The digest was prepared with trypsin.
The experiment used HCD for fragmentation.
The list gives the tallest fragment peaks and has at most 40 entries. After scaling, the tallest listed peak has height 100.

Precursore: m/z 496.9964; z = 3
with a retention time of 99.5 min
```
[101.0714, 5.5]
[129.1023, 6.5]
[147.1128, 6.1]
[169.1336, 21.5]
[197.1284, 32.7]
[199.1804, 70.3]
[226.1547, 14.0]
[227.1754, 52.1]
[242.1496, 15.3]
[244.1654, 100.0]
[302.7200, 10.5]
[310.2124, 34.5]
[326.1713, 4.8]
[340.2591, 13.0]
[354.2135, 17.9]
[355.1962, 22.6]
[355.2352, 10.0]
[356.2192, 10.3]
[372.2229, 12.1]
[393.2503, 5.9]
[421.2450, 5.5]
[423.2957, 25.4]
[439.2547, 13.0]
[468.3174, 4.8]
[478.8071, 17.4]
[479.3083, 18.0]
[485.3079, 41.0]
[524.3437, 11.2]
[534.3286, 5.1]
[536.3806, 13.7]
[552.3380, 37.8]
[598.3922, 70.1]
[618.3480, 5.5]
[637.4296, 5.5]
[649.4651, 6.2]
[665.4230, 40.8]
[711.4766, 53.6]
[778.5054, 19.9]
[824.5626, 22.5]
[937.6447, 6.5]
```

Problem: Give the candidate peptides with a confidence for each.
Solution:
- ILEPVLLLLLQPK: very strong, 99%

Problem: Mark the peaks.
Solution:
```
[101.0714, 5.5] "immonium Q"
[129.1023, 6.5] "y1-H2O"
[147.1128, 6.1] "y1"
[169.1336, 21.5] "int. PV-CO"
[197.1284, 32.7] "int. PV"
[199.1804, 70.3] "a2"
[226.1547, 14.0] "y2-H2O"
[227.1754, 52.1] "b2"
[242.1496, 15.3] "int. LQ"
[244.1654, 100.0] "y2"
[302.7200, 10.5] "none"
[310.2124, 34.5] "int. PVL"
[326.1713, 4.8] "int. EPV"
[340.2591, 13.0] "int. LLL"
[354.2135, 17.9] "y3-H2O"
[355.1962, 22.6] "y3-NH3"
[355.2352, 10.0] "int. LLQ"
[356.2192, 10.3] "b3"
[372.2229, 12.1] "y3"
[393.2503, 5.9] "none"
[421.2450, 5.5] "none"
[423.2957, 25.4] "int. PVLL"
[439.2547, 13.0] "int. LEPV"
[468.3174, 4.8] "int. LLLQ"
[478.8071, 17.4] "none"
[479.3083, 18.0] "none"
[485.3079, 41.0] "y4"
[524.3437, 11.2] "a5"
[534.3286, 5.1] "b5-H2O"
[536.3806, 13.7] "int. PVLLL"
[552.3380, 37.8] "b5"
[598.3922, 70.1] "y5"
[618.3480, 5.5] "none"
[637.4296, 5.5] "a6"
[649.4651, 6.2] "int. PVLLLL"
[665.4230, 40.8] "b6"
[711.4766, 53.6] "y6"
[778.5054, 19.9] "b7"
[824.5626, 22.5] "y7"
[937.6447, 6.5] "y8"
```

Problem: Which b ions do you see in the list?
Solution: b2, b3, b5, b6 and b7.

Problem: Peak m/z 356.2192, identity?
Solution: m/z 356.2192 is assigned as b3, that is, the first 3 residues (ILE), charge 1+.

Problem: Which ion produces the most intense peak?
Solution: The signal at m/z 244.1654 is annotated y2: the last 2 residues (PK), charge 1+.